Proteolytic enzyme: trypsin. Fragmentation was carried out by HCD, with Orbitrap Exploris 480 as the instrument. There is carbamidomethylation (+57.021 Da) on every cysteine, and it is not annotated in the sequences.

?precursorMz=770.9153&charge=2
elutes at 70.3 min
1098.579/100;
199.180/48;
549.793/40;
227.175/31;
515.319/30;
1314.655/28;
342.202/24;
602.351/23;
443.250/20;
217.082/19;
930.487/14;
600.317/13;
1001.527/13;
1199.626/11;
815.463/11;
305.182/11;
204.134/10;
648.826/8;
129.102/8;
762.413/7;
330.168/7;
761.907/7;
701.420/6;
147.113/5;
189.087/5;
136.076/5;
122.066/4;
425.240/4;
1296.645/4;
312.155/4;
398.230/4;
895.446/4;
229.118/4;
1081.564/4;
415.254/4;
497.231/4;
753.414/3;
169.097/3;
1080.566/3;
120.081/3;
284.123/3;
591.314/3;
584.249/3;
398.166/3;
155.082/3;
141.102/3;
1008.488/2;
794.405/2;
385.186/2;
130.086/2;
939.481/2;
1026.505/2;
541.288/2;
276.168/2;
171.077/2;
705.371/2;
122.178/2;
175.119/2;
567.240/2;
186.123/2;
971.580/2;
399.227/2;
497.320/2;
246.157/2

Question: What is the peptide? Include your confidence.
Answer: LLDTPADNVSPLTGK (99%)

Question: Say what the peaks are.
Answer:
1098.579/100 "y(11)";
199.180/48 "a(2)";
549.793/40 "y(11)^2";
227.175/31 "b(2)";
515.319/30 "y(5)";
1314.655/28 "y(13)";
342.202/24 "b(3)";
602.351/23 "y(6)";
443.250/20 "b(4)";
217.082/19 "internal DT";
930.487/14 "y(9)";
600.317/13 "y(12)^2";
1001.527/13 "y(10)";
1199.626/11 "y(12)";
815.463/11 "y(8)";
305.182/11 "y(3)";
204.134/10 "y(2)";
648.826/8 "y(13)-18^2";
129.102/8 "y(1)-18";
762.413/7 "prec-18^2+i";
330.168/7 "internal LDT";
761.907/7 "prec-18^2";
701.420/6 "y(7)";
147.113/5 "y(1)";
189.087/5 "internal DT-28";
136.076/5 "?";
122.066/4 "?";
425.240/4 "b(4)-18";
1296.645/4 "y(13)-18";
312.155/4 "internal LDT-18";
398.230/4 "?";
895.446/4 "?";
229.118/4 "internal LD";
1081.564/4 "y(11)-18+i";
415.254/4 "a(4)";
497.231/4 "?";
753.414/3 "?";
169.097/3 "internal PA";
1080.566/3 "y(11)-18";
120.081/3 "?";
284.123/3 "internal PAD";
591.314/3 "y(12)-18^2";
584.249/3 "?";
398.166/3 "internal PADN";
155.082/3 "?";
141.102/3 "internal PA-28";
1008.488/2 "?";
794.405/2 "?";
385.186/2 "?";
130.086/2 "y(1)-17";
939.481/2 "b(9)";
1026.505/2 "b(10)";
541.288/2 "?";
276.168/2 "?";
171.077/2 "?";
705.371/2 "y(14)-18^2";
122.178/2 "?";
175.119/2 "?";
567.240/2 "?";
186.123/2 "y(2)-18";
971.580/2 "?";
399.227/2 "y(8)-18^2";
497.320/2 "?";
246.157/2 "?"

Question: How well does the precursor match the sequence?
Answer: The expected m/z is 770.9145, making the error +1.0 ppm.

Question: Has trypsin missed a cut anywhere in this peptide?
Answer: None.